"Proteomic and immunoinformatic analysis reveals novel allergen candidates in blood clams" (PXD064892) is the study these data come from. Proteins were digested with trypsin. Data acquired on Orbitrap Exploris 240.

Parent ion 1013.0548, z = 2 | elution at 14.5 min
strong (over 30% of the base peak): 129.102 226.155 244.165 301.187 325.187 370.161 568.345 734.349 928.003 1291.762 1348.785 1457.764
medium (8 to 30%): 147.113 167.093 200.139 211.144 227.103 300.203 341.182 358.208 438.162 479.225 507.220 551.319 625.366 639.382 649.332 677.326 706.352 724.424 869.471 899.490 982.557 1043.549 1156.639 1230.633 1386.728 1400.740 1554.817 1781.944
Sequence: [+57.0215]-IAPEEHPVLLTEAPLNPK 80%
Measured neutral mass: 2024.095 Da
Ions assigned: 129.102 = y1-H2O, 147.113 = y1, 211.144 = internal PL, 226.155 = y2-H2O, 227.103 = internal PE, 244.165 = y2, 325.187 = internal PLN, 341.182 = y3-NH3, 358.208 = y3, 551.319 = y5-NH3, 568.345 = y5, 639.382 = y6, 706.352 = a6, 734.349 = b6, 869.471 = y8, 928.003 = y17^2+, 982.557 = y9, 1043.549 = b9, 1156.639 = b10, 1291.762 = y12, 1386.728 = b12, 1457.764 = b13, 1554.817 = b14, 1781.944 = b16